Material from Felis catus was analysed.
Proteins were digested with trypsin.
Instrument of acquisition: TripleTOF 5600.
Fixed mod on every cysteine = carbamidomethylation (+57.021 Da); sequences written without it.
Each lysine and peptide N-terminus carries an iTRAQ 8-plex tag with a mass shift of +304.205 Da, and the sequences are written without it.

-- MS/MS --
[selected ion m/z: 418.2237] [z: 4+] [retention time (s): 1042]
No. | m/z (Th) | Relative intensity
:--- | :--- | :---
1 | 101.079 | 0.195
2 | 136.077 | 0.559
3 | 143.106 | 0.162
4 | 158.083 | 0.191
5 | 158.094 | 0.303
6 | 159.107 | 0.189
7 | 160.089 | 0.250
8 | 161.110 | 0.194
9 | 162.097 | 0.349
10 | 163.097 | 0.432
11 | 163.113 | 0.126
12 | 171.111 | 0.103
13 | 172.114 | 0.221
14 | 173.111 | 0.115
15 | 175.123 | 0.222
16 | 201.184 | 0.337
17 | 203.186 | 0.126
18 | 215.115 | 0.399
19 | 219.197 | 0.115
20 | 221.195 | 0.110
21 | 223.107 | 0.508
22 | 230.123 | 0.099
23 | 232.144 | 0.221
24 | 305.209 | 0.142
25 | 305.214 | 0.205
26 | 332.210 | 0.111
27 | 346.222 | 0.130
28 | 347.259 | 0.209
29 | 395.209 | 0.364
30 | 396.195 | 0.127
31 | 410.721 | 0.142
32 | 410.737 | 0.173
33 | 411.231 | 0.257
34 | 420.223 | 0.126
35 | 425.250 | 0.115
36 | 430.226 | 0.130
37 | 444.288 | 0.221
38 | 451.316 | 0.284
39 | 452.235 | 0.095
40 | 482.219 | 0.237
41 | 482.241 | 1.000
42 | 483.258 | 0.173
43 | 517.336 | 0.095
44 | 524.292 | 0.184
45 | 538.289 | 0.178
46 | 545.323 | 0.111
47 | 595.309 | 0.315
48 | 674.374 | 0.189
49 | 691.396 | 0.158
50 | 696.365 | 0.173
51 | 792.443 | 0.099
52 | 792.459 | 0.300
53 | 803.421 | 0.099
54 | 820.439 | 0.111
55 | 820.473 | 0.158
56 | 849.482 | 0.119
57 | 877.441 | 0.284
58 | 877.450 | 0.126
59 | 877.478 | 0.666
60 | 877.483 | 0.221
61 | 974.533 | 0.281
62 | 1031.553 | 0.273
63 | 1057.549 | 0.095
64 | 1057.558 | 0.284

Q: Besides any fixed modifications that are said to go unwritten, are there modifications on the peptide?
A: None to report.

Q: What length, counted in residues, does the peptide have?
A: It contains 12 residues.

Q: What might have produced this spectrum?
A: RTEEGPTLSYGR (confidence 99%)

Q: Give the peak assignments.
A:
232.144 → y2
395.209 → y3
482.241 → y4
595.309 → y5
696.365 → y6
691.396 → b3
820.439 → b4
410.721 → b4++
877.478 → b5
974.533 → b6
538.289 → b7++
158.094 → y1-NH3
215.115 → y2-NH3
674.374 → b3-NH3
803.421 → b4-NH3
430.226 → b5-H2O++
1057.558 → b7-H2O
792.459 → a4
136.077 → imm Y
305.214 → tag ion